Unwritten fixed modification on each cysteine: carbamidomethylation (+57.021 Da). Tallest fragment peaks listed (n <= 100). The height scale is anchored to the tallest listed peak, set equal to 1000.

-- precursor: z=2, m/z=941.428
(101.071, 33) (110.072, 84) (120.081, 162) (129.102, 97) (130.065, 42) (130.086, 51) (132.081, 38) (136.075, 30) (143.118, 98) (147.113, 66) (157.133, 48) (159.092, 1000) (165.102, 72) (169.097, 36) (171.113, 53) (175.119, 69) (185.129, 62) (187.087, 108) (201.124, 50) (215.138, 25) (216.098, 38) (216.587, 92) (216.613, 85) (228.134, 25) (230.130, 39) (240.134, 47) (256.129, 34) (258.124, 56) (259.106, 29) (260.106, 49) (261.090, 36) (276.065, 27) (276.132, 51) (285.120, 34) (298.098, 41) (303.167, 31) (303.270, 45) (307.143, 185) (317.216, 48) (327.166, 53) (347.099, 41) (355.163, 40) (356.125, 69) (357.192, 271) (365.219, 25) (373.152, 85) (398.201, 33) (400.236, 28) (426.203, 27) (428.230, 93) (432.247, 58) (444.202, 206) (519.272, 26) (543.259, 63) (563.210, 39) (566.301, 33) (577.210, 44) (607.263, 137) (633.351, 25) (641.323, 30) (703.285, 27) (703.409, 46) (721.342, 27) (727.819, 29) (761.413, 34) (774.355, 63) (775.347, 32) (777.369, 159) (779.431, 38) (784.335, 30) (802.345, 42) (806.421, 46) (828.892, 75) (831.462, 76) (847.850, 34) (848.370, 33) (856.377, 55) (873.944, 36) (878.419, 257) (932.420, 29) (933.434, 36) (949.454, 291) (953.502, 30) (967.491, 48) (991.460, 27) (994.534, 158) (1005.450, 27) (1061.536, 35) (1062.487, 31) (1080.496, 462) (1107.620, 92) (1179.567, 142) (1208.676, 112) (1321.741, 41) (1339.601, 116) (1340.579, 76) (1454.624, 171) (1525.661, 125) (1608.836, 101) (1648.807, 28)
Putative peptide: GLWADCVMATGLYHCK
Conf.: 0.99
Other candidates: none close
Modified residues: only the fixed ones
Calculated monoisotopic mass: 1880.8372 Da
Share of listed intensity explained: 59%
Bond coverage: 13 of 15
Source protein: Claudin-11 (CLDN11, O75508)
Location: 51-66
Species: Homo sapiens
Precursor neutral mass: 1880.841 Da
Residues whose order the peaks leave open: G1-L2, G11-L12
Peak identities: {"159.092": "Imm-W", "1080.496": "y9", "949.454": "y8", "357.192": "b3", "878.419": "y7", "444.202": "y3", "307.143": "y2", "1454.624": "y12", "777.369": "y6", "1179.567": "y10", "607.263": "y4", "1525.661": "y13", "1339.601": "y11", "143.118": "a2", "129.102": "y1-18", "428.230": "b4", "373.152": "int. WAD", "110.072": "Imm-H", "147.113": "y1", "543.259": "b5", "258.124": "int. WA", "856.377": "y14^2", "171.113": "b2", "130.086": "y1-17", "260.106": "int. CV", "298.098": "int. HC", "347.099": "int. ADC", "230.130": "int. WA-28", "847.850": "y14-17^2", "1062.487": "y9-18", "136.075": "Imm-Y", "727.819": "y12^2", "932.420": "parent-18^2", "400.236": "a4", "703.285": "b6", "276.065": "int. DC"}

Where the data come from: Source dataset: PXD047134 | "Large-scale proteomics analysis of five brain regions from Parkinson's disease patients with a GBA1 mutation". Organism(s): Homo sapiens. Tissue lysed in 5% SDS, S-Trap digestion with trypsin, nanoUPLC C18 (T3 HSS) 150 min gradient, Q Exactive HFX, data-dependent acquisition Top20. Experimental condition: material: brain tissue; clinical group: control. Proteins were subjected to digestion with trypsin. Fragmentation mode: HCD.